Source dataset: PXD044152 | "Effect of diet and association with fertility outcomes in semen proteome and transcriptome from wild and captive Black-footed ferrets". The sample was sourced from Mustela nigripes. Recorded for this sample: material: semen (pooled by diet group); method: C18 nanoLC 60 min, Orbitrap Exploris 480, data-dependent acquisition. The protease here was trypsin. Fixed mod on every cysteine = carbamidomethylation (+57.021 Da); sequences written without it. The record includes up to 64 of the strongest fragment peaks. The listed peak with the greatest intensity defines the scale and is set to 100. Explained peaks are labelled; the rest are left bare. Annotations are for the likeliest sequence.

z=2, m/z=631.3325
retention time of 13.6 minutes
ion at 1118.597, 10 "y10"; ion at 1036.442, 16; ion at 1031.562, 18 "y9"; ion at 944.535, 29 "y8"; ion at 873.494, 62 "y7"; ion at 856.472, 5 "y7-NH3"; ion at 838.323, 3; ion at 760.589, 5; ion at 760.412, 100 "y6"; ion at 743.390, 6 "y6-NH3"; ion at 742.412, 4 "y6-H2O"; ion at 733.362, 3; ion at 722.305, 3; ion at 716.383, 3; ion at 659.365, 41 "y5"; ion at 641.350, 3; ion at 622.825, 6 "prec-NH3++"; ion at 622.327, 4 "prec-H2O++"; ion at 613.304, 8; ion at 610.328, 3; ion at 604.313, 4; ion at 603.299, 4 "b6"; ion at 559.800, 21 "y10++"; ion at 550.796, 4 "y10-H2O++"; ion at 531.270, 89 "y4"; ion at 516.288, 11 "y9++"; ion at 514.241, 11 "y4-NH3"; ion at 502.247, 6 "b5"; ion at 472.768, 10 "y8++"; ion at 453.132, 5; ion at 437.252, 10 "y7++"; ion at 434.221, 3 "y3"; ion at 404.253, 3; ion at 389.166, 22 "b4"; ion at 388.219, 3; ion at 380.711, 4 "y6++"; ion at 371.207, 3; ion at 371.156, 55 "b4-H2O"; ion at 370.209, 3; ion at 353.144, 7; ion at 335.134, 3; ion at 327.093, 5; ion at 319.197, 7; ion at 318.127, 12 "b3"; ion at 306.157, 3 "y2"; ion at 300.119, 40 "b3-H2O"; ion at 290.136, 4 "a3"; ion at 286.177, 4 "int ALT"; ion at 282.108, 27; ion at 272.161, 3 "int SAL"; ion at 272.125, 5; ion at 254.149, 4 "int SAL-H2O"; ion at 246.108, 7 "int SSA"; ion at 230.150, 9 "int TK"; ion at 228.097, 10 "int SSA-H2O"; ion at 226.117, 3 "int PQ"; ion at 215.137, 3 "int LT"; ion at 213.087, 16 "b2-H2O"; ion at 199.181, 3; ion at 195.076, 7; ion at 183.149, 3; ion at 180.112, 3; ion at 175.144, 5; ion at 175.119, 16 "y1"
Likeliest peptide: [Acetyl]-TSSALTKPQMR
Confidence: 0.99
Also possible: -
PTMs: acetylation on the N-terminus
Formula: C52H92N16O18S
Theoretical neutral mass: 1260.6496 Da
Precursor error: +0.7 ppm
Intensity explained: 82%
Protein match: Cytochrome c oxidase subunit 6C (G9L0C4)
Position in protein: 2-12
Neutral mass: 1260.650 Da
Order not fixed by the main ion series: none